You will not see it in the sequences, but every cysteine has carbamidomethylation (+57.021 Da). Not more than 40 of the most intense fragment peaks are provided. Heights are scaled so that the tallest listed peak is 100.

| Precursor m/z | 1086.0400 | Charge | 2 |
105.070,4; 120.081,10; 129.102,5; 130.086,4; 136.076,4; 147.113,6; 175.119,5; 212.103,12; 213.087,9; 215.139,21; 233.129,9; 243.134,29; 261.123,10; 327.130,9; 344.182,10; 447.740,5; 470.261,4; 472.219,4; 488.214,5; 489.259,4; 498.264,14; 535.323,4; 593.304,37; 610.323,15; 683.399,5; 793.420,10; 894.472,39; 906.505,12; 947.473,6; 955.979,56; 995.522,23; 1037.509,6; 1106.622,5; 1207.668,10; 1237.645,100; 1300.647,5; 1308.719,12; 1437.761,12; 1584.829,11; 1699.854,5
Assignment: PYPNN(deam)FETTTVITVPTGYR
Match probability: 98%
Modifications: deamidation on N5
Formula: C99H147N23O32
Calculated monoisotopic mass: 2170.0583 Da
Bond coverage: 12 of 18
Source protein: Complement C1r subcomponent (C1R, P00736)
Protein positions: 37-55
Species: Homo sapiens
Order not fixed by the main ion series: P3-N4, T10-V11, T13-V14, P15-Y18
Assigned peaks:
105.070,4 (?); 120.081,10 (imm F); 129.102,5 (?); 130.086,4 (?); 136.076,4 (imm Y); 147.113,6 (?); 175.119,5 (y1); 212.103,12 (internal PN); 213.087,9 (?); 215.139,21 (internal IT); 233.129,9 (a2); 243.134,29 (?); 261.123,10 (b2); 327.130,9 (internal PNN(deam)); 344.182,10 (?); 447.740,5 (?); 470.261,4 (?); 472.219,4 (b4); 488.214,5 (?); 489.259,4 (?); 498.264,14 (?); 535.323,4 (?); 593.304,37 (y5); 610.323,15 (?); 683.399,5 (?); 793.420,10 (y7); 894.472,39 (?); 906.505,12 (y8); 947.473,6 (y17-NH3^2); 955.979,56 (y17^2); 995.522,23 (?); 1037.509,6 (y18^2); 1106.622,5 (y10); 1207.668,10 (y11); 1237.645,100 (?); 1300.647,5 (?); 1308.719,12 (y12); 1437.761,12 (y13); 1584.829,11 (y14); 1699.854,5 (y15)

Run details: The material is from Homo sapiens. The sample: extract: depleted plasma, basic reversed-phase peptide fraction; fraction: 3. Digestion: trypsin. Fragmentation by HCD.